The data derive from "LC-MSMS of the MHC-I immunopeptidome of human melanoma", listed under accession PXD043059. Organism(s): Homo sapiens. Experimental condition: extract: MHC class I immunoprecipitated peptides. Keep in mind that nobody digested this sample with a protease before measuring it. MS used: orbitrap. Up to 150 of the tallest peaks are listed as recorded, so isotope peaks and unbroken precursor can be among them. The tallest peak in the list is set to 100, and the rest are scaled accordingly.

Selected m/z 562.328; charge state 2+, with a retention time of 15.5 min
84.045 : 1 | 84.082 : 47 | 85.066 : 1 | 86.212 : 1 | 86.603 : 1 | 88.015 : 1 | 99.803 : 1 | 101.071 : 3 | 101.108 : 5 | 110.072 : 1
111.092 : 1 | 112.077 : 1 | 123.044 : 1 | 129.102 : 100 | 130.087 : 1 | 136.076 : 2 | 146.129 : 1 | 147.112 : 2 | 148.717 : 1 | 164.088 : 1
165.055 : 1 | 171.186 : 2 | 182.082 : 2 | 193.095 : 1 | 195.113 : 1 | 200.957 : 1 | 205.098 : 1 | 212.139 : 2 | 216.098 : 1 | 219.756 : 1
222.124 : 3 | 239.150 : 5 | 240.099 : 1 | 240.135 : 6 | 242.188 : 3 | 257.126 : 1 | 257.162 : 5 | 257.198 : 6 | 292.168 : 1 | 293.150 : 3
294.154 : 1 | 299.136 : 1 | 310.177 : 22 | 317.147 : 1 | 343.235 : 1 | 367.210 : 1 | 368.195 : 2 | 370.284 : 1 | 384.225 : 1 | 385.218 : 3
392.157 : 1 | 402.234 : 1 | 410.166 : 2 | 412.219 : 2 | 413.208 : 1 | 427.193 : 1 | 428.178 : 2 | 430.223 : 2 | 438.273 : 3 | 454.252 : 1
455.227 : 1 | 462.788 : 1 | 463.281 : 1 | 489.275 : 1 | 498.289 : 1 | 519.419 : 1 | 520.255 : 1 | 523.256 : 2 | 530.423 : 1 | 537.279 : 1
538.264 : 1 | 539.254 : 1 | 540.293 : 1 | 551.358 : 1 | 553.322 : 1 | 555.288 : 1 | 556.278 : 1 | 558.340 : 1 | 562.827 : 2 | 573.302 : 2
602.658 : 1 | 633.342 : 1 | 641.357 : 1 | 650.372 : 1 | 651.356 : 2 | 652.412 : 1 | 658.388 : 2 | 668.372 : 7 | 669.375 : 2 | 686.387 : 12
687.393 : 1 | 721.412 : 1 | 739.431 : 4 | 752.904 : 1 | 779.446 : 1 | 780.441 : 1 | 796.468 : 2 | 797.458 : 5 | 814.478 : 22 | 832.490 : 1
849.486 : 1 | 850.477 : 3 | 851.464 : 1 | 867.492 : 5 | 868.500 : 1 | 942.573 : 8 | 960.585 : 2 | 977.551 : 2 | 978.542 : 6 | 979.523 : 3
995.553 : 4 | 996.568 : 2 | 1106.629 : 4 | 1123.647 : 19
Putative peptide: KQQSTLKKY
Match probability: 0.99
Modifications: none; Chemical formula: C50H86N14O15; Theoretical neutral mass: 1122.6397 Da; Bonds covered: 8 of 8; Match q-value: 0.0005; Source protein: Nucleolar complex protein 3 homolog (NOC3L, Q8WTT2); Position in protein: 34-42; Organism: Homo sapiens; Precursor neutral mass: 1122.641 Da; Order not fixed by the main ion series: none
What each peak is:
  84.045 imm. Q-NH3
  84.082 imm. K-NH3
  101.071 imm. Q
  101.108 a1+
  136.076 imm. Y
  182.082 y1+
  239.150 b2-H2O+
  240.135 b2-NH3+
  257.162 b2+
  292.168 y2-H2O+
  293.150 y2-NH3+
  294.154 y2-NH3+ 13C
  299.136 QST-H2O internal
  310.177 y2+
  317.147 QST internal
  343.235 TLK internal
  367.210 b3-H2O+
  368.195 b3-NH3+
  370.284 LKK internal
  385.218 b3+
  438.273 y3+
  455.227 b4-NH3+
  462.788 b8-H2O++
  463.281 b8-NH3++
  489.275 y8-H2O++
  498.289 y8++
  551.358 y4+
  553.322 parent-H2O++
  555.288 b5-H2O+
  556.278 b5-NH3+
  573.302 b5+
  652.412 y5+
  658.388 a6+
  668.372 b6-H2O+
  669.375 b6-H2O+ 13C
  686.387 b6+
  687.393 b6+ 13C
  721.412 y6-H2O+
  739.431 y6+
  796.468 b7-H2O+
  797.458 b7-NH3+
  814.478 b7+
  849.486 y7-H2O+
  850.477 y7-NH3+
  867.492 y7+
  868.500 y7+ 13C
  942.573 b8+
  977.551 y8-H2O+
  978.542 y8-NH3+
  995.553 y8+
  1123.647 parent+